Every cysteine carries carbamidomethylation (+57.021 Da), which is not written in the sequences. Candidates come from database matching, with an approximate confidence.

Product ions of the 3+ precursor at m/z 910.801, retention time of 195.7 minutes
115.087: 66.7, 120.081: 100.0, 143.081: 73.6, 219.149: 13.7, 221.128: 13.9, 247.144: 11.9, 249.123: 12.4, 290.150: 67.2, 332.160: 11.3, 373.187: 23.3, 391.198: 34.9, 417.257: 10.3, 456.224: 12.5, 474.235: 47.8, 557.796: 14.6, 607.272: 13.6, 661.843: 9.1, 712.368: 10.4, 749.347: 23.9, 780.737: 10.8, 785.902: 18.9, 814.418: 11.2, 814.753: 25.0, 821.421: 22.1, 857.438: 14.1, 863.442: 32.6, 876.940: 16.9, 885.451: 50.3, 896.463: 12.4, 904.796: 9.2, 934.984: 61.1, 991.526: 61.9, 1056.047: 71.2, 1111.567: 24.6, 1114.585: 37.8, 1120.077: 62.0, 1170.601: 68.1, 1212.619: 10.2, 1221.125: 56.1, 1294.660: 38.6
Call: (carb)-VFTTQELVQAFTHAPATLEADRGGK (prob. 99%)
Matched intensity: 94% | Bonds covered: 15 of 24 | Observed mass: 2729.381 Da
Ion assignments: 115.09 [a1], 120.08 [F immonium], 143.08 [b1], 221.13 [int(FT-28)], 249.12 [int(FT)], 290.15 [b2], 373.19 [b3-18], 391.20 [b3], 417.26 [y4], 474.24 [b4-18], 557.80 [y11^2], 661.84 [y13^2], 712.37 [y14^2], 749.35 [b6], 780.74 [y22^3], 785.90 [y15^2], 814.42 [y23^3], 814.75 [y23^3 iso1], 821.42 [y16^2], 857.44 [b15^2], 863.44 [y24^3], 876.94 [y17-17^2], 885.45 [y17^2], 904.80 [p-18^3], 934.98 [y18^2], 991.53 [y19^2], 1056.05 [y20^2], 1111.57 [y21-17^2], 1114.59 [y11], 1120.08 [y21^2], 1170.60 [y22^2], 1212.62 [y23-17^2], 1221.13 [y23^2], 1294.66 [y24^2]

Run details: Biological source: Homo sapiens. Conditions of this sample: material: cells; strain: 143B.TK- and its rho0 derivative (mixed); method: SILAC labelling, Q Exactive; silac mix: rho0 cells versus parental 143B.TK- cells. The digesting enzyme was trypsin. Which fragmentation method? HCD.